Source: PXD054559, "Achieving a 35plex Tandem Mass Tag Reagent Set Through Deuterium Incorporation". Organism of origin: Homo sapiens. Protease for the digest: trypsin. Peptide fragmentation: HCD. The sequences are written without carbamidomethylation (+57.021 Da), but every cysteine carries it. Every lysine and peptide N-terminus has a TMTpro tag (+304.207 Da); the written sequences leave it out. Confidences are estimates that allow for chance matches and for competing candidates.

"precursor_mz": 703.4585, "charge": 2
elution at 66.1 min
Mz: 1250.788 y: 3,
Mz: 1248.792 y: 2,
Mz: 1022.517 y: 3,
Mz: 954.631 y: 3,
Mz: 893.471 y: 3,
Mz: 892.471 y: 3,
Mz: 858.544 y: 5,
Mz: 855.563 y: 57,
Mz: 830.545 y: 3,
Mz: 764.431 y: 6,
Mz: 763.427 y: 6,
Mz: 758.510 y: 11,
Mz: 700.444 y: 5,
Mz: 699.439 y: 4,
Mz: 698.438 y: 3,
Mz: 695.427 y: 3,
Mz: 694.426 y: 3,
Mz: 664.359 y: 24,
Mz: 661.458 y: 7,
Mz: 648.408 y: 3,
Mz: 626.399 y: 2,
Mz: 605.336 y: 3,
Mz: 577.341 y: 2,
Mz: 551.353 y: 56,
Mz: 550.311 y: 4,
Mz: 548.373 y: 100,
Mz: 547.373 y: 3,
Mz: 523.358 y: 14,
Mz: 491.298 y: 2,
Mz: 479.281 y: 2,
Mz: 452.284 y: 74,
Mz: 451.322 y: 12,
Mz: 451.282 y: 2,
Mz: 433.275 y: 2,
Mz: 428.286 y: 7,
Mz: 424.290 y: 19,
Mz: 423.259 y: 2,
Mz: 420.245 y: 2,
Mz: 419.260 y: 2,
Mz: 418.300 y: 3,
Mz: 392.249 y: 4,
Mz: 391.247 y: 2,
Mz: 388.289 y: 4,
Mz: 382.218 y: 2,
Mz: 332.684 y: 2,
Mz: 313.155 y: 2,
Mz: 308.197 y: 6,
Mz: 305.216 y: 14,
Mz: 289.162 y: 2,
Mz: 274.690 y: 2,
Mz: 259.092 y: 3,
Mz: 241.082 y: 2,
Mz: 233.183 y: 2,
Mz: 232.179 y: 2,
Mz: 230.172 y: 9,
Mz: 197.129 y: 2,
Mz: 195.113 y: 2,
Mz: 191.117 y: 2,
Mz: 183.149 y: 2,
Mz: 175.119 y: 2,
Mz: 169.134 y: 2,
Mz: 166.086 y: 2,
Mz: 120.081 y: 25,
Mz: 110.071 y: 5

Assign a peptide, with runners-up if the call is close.
FVPPIPK
How sure: 0.99
Close rivals: none

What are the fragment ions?
- immonium F, 120.081
- internal VP-CO, 169.134
- internal PP, 195.113
- internal VP, 197.129
- intact tag, 305.216
- internal PPI, 308.197
- a(1), 424.290
- y(5)²⁺, 428.286
- y(1), 451.322
- b(1), 452.284
- a(2), 523.358
- y(2), 548.373
- b(2), 551.353
- b(3), 648.408
- y(3), 661.458
- y(4), 758.510
- a(5), 830.545
- y(5), 855.563
- b(5), 858.544
- y(6), 954.631

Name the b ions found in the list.
b1, b2, b3 and b5.

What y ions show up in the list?
y1, y2, y3, y4, y5 and y6.

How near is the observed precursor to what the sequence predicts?
The computed m/z is 703.4568; the error is therefore +2.4 ppm.

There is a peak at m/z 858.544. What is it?
What appears at m/z 858.544 is b(5), namely the first 5 residues (FVPPI), charge 1+.